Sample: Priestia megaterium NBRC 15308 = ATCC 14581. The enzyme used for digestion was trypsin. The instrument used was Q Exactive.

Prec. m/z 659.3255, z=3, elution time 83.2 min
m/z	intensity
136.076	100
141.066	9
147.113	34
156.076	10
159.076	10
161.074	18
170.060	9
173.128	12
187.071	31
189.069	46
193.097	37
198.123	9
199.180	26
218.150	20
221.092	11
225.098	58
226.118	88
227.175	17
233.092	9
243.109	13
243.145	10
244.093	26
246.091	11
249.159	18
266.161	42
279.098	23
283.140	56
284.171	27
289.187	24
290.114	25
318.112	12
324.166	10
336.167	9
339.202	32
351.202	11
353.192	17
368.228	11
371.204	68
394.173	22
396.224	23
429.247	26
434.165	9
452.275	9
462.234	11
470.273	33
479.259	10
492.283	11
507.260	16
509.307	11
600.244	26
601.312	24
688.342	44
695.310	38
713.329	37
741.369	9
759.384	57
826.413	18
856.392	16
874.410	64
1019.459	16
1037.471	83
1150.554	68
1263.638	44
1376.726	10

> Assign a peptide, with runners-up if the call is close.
{"MGEGPQIILYDASMVSHK": "99%"}

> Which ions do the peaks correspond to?
y1 147.113
y2 284.171
y3 371.204
y4 470.273
y5 601.312
y6 688.342
y7 759.384
y8 874.410
y9 1037.471
y10 1150.554
y11 1263.638
y12 1376.726
b2 189.069
b3 318.112
b6 600.244
b7 713.329
b8 826.413
y2-H2O 266.161
y3-H2O 353.192
y7-H2O 741.369
y8-H2O 856.392
y9-H2O 1019.459
a2 161.074
a3 290.114
int AS-H2O 141.066
int AS 159.076
int GE 187.071
int PQ-CO 198.123
int II-CO 199.180
int SH 225.098
int PQ 226.118
int II 227.175
int GEG 244.093
int YD 279.098
int GPQ 283.140
int VSH 324.166
int PQI 339.202
int GPQI 396.224
imm(Y) 136.076

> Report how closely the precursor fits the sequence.
The mass error is +0.2 ppm, as the calculated m/z is 659.3254.

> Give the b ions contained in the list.
b2, b3, b6, b7 and b8.

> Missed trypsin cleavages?
None.

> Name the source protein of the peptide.
Putative aminopeptidase ysdC (BG04_1737, A0A0B6ANR8), residues 256 to 273.